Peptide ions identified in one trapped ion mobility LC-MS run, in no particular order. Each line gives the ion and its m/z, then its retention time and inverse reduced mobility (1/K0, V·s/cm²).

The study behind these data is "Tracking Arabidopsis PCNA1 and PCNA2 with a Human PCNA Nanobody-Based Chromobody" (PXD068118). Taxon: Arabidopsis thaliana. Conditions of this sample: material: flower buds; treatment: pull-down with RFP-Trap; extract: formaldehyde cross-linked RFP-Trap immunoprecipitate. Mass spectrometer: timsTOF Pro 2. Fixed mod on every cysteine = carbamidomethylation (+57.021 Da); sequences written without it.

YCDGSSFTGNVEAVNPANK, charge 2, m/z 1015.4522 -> 1/K0 1.172, RT 34.2 min
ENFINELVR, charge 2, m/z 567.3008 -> 1/K0 0.894, RT 57.6 min
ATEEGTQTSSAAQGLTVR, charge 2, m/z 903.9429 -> 1/K0 1.117, RT 20.2 min
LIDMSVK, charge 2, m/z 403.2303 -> 1/K0 0.762, RT 28.6 min
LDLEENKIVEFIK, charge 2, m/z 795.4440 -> 1/K0 1.121, RT 63.3 min
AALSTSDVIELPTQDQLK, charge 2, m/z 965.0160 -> 1/K0 1.153, RT 59.1 min
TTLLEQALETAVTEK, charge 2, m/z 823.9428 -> 1/K0 1.078, RT 73.8 min
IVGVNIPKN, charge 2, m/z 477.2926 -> 1/K0 0.802, RT 29.1 min
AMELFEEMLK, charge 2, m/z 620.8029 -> 1/K0 0.931, RT 70.8 min
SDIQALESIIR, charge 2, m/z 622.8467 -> 1/K0 0.921, RT 64.1 min
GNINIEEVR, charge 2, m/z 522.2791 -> 1/K0 0.848, RT 25.3 min
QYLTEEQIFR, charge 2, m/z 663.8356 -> 1/K0 0.962, RT 46.0 min
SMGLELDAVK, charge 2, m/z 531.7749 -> 1/K0 0.852, RT 43.3 min
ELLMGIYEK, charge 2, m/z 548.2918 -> 1/K0 0.894, RT 49.5 min
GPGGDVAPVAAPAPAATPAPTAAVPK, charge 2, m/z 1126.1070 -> 1/K0 1.224, RT 42.3 min
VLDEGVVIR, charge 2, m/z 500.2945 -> 1/K0 0.839, RT 32.8 min
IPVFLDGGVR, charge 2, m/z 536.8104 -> 1/K0 0.863, RT 52.7 min
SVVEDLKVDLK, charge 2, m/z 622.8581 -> 1/K0 0.955, RT 42.9 min
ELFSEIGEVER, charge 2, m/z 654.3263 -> 1/K0 0.932, RT 49.8 min
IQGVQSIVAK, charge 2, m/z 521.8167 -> 1/K0 0.847, RT 27.5 min
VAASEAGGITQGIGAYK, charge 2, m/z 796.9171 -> 1/K0 1.034, RT 34.0 min
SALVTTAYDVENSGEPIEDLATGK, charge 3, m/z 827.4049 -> 1/K0 1.068, RT 63.5 min
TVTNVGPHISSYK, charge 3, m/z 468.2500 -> 1/K0 0.782, RT 20.1 min